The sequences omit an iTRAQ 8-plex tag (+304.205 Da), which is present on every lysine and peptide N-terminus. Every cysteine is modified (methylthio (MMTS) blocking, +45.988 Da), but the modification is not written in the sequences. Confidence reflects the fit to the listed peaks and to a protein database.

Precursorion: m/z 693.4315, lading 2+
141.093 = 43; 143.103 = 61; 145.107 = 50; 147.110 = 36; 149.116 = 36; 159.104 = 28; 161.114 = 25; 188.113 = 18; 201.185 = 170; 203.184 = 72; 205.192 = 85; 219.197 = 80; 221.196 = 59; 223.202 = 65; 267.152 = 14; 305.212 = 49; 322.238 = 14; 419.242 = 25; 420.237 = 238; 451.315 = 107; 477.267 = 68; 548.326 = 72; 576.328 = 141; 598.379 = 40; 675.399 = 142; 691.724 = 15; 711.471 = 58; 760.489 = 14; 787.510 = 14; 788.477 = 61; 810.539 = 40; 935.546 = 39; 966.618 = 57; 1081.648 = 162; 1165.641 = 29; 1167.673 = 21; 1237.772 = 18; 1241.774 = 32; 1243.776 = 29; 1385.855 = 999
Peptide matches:
#1 DGVVLFK | 99%
Mods: only the fixed ones
Elemental formula: C51[13C]14H108N14[15N]2O16
Bond coverage: 6 of 6
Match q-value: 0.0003
Source protein: Protein disulfide-isomerase (P4HB, P07237)
Location: 201-207
Protein's organism: Homo sapiens
Precursor neutral mass: 1384.848 Da
Ion assignments:
451.315	y1
598.379	y2
711.471	y3
810.539	y4
966.618	y6
420.237	b1
477.267	b2
576.328	b3
675.399	b4
788.477	b5
935.546	b6
548.326	a3
760.489	a5
1385.855	parent
305.212	intact tag

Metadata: The sample under study is from Homo sapiens. Sample details: strain: Calu-3; material: cells. Enzymatic digestion was performed using trypsin. Tandem mass spectra were obtained on TripleTOF 5600.